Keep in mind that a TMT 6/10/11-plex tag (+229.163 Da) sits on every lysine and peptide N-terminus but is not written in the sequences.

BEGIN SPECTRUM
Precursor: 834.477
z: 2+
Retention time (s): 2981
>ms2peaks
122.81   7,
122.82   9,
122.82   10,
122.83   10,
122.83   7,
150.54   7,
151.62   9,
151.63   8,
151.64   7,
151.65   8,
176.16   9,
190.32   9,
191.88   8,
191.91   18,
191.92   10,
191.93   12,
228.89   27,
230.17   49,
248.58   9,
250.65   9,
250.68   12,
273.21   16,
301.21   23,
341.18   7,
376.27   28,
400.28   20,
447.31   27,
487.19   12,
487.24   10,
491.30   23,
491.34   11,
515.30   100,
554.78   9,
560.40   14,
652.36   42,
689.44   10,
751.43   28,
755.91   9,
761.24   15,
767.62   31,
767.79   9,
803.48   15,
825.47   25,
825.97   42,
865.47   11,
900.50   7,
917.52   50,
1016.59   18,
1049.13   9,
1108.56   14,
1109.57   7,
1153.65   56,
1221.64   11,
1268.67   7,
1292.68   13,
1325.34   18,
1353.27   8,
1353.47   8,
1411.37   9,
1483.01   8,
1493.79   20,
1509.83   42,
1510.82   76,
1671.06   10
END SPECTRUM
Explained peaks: y(1) +K at 376.27, y(2) +A at 447.31, y(3) +I at 560.40, y(4) +E at 689.44, y(5) +N at 803.48, y(6) +N at 917.52, y(7) +V at 1016.59, y(8) +H at 1153.65, y(9) +D at 1268.67, b(1) +A at 301.21, b(2) +V at 400.28, b(3) +D at 515.30, b(4) +H at 652.36, b(5) +V at 751.43, b(6) +N at 865.47, b(8) +NE at 1108.56, b(8) 2+ at 554.78, b(9) +I at 1221.64, b(10) +A at 1292.68, y(6)-NH3 at 900.50, a(1) at 273.21, p-H2O 2+ at 825.47, p-NH3 2+ at 825.97, tag ion at 230.17
What it could be: {"AVDHVNNEIAK": "99%"}
PTMs: only the fixed ones
Molecular formula: C67[13C]8H124N18[15N]2O22
Calculated mass: 1666.9408 Da
Backbone bonds with an ion: 10 of 10
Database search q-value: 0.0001
Observed mass: 1666.939 Da
Order not shown by the fragments: none

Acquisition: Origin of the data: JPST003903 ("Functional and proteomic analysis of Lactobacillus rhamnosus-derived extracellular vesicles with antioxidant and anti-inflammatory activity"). The sample was obtained from Lacticaseibacillus rhamnosus. Vesicles lysed in 8 M urea, reduced with DTT, alkylated with iodoacetamide, trypsin digested, C18 desalted, TMT 6-plex labelled and pooled; nano-LC on PepMap C18 50 cm, 180 min gradient, Orbitrap Exploris 480. The sample: strain: BS-Pro-8 (KCTC 15876BP); material: bacterial vesicles (extracellular vesicles and cell-derived vesicles, pooled); method: TMT 6-plex, nano-LC C18, Orbitrap Exploris 480; tmt channels: extracellular vesicles and cell-derived vesicles. Digestion protease: trypsin. Fragmented using HCD.